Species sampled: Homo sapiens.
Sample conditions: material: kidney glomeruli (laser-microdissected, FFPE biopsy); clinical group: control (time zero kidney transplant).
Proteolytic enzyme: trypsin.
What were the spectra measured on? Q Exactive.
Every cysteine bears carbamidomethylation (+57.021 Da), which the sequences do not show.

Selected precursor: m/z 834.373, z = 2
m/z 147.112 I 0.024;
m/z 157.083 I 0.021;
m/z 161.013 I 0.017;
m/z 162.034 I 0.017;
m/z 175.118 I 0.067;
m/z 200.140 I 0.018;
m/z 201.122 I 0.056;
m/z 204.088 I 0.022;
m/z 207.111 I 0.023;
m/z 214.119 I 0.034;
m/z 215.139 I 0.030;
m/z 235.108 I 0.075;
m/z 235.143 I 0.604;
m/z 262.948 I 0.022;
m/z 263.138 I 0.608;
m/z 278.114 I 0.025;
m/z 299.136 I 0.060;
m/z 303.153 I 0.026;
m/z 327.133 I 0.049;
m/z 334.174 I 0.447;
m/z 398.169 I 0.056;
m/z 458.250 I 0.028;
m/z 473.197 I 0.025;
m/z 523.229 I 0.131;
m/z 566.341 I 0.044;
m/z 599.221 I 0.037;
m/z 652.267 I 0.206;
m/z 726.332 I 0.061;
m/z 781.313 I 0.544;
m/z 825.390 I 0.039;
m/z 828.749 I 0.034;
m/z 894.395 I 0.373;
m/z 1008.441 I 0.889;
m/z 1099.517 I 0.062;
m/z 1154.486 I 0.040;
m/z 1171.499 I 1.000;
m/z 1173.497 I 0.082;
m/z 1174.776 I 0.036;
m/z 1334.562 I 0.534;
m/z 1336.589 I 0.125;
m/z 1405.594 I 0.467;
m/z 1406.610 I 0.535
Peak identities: y1 = 175.118 | internal YA-28 = 207.111 | internal YA = 235.108 | a2 = 235.143 | b2 = 263.138 | internal YN = 278.114 | internal YY-28 = 299.136 | internal YY = 327.133 | b3 = 334.174 | internal YAY = 398.169 | y4 = 523.229 | y5 = 652.267 | y6 = 781.313 | y7 = 894.395 | y8 = 1008.441 | y9 = 1171.499 | y10 = 1334.562 | y11 = 1405.594
Best candidate: VYAYYNLEESCTR 99%
Mods: only the fixed ones
Chemical formula: C73H106N18O25S
Monoisotopic mass: 1666.7297 Da
Backbone bonds with an ion: 9 of 12
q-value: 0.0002
Protein match: Complement C3 (C3, P01024)
Position in protein: 1479-1491
Neutral mass: 1666.731 Da